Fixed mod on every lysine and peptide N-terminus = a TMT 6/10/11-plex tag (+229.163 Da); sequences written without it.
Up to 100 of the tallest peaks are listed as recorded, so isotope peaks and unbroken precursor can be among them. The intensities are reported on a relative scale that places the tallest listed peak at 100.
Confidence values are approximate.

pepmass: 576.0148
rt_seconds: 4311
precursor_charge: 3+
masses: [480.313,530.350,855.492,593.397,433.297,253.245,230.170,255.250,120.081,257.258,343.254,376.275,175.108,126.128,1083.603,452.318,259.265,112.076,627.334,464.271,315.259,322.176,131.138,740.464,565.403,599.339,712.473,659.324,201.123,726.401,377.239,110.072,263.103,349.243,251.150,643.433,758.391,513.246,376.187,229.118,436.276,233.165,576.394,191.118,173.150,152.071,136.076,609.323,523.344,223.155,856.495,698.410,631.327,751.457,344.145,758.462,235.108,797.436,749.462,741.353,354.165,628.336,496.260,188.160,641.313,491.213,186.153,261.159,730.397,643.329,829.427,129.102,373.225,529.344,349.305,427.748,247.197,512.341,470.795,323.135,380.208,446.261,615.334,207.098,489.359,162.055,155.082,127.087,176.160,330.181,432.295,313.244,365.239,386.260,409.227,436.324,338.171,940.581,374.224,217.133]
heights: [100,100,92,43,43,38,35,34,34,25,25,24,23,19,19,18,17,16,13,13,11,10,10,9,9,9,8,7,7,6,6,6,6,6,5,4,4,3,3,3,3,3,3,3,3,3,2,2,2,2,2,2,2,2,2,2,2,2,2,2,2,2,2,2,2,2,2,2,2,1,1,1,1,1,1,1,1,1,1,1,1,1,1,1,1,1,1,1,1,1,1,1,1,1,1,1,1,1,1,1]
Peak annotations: 110.072 -> immonium H, 120.081 -> immonium F, 126.128 -> tag reporter, 127.087 -> int. PG-CO, 131.138 -> tag reporter, 155.082 -> int. PG, 201.123 -> int. DI-CO, 223.155 -> int. HL-CO, 229.118 -> int. DI, 230.170 -> cleaved tag, 233.165 -> int. LF-CO, 235.108 -> int. FD-CO, 251.150 -> int. HL, 261.159 -> int. LF, 263.103 -> int. FD, 315.259 -> a1, 343.254 -> b1, 344.145 -> int. DID, 376.187 -> int. LFD, 376.275 -> y1, 433.297 -> y2, 436.276 -> y6²⁺, 452.318 -> a2, 480.313 -> b2, 491.213 -> int. FDID, 512.341 -> y3-H2O, 513.246 -> int. HLFD, 530.350 -> y3, 565.403 -> a3, 593.397 -> b3, 643.433 -> y4, 712.473 -> a4, 740.464 -> b4, 758.462 -> y5, 855.492 -> b5, 856.495 -> b5+i, 1083.603 -> b7
First choice: IHLFDIDIPGK
Confidence: 99%
Other candidates: none in contention
Modifications: only the fixed ones
Elemental formula: C76[13C]8H134N16[15N]2O20
Precursor error: -0.3 ppm
Matched intensity: 69%
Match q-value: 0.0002
Protein match: Omega-amidase (KIW84_051227, A0A9D5ADB7)
Residues whose order the peaks leave open: none

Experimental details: This one is from Lathyrus oleraceus subsp. oleraceus. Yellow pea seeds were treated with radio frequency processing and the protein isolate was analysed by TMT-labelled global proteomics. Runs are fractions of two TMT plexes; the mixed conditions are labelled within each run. Conditions of this sample: material: seed protein isolate. Protein cleavage by trypsin. The instrument in this experiment was Q Exactive.